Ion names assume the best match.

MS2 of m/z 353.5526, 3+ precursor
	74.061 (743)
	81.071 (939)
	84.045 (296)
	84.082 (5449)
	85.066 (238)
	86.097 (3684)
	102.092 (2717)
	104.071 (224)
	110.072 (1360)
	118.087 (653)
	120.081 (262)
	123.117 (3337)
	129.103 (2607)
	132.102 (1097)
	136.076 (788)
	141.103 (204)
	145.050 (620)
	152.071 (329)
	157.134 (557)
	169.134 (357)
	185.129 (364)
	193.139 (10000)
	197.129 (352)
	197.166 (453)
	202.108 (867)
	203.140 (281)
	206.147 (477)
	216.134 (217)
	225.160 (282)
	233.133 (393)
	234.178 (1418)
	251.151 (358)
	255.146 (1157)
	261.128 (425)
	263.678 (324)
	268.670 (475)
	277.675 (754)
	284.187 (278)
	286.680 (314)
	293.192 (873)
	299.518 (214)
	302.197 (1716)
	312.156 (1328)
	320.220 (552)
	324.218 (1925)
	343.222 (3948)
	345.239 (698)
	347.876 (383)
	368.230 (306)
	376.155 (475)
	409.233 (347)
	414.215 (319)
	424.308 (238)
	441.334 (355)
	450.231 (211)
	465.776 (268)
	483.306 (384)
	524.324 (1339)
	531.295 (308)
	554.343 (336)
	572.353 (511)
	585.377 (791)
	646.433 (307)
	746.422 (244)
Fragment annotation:
mz,ion
118.087,y1 +V
255.146,y2 +H
368.230,y3 +L
531.295,y4 +Y
746.422,y6 +SK
409.233,y7 2+ +A
465.776,y8 2+ +L
225.160,b2-NH3
347.876,precursor-NH3 3+
84.082,immonium K-NH3
86.097,immonium L/I
110.072,immonium H
136.076,immonium Y
Assignment: KLASKYLHV (near certain, 99%)
Modifications: none
Monoisotopic mass: 1057.6284 Da
Mass error: +7.1 ppm
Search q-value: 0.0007
Organism: Homo sapiens

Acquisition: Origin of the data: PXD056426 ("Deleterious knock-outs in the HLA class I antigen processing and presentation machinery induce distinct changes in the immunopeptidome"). The sample analysed here came from Homo sapiens. Experimental condition: strain: HAP1; material: cultured cells; extract: HLA class I immunopeptides (W6/32 immunoprecipitation). Which protease was used? None; the peptides were measured undigested. Fragmentation by HCD; spectra measured on Q Exactive HF.